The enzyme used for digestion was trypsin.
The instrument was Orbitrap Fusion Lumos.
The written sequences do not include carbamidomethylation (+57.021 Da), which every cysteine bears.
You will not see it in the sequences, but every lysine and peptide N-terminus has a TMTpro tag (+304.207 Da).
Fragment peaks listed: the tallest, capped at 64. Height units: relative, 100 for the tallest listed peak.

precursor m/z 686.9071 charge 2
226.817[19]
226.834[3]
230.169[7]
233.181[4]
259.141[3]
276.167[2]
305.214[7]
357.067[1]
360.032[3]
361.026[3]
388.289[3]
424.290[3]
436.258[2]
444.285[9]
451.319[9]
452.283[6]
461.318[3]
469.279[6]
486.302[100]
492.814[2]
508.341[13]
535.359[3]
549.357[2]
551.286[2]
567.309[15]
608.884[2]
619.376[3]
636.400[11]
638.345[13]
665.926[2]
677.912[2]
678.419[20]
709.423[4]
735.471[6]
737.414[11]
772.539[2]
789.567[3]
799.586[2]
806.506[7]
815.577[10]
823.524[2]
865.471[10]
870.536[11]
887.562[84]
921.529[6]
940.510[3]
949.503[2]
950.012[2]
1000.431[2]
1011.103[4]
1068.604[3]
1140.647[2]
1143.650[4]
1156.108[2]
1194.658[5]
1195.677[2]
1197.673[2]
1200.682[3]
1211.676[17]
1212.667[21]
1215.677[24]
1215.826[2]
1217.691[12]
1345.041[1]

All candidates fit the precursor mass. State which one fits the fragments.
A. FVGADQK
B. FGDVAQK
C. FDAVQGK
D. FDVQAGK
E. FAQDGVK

C
Looking at matched b and y ions, we get 3 for A, 3 for B, 11 for C, 7 for D and 3 for E.

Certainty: very high, 99%
Ion assignments: y1 at 451.319, y2 at 508.341, y3 at 636.400, y4 at 735.471, y5 at 806.506, y6 at 921.529, b1 at 452.283, b2 at 567.309, b3 at 638.345, b4 at 737.414, b5 at 865.471, y3-NH3 at 619.376, a1 at 424.290, a4 at 709.423, whole tag at 305.214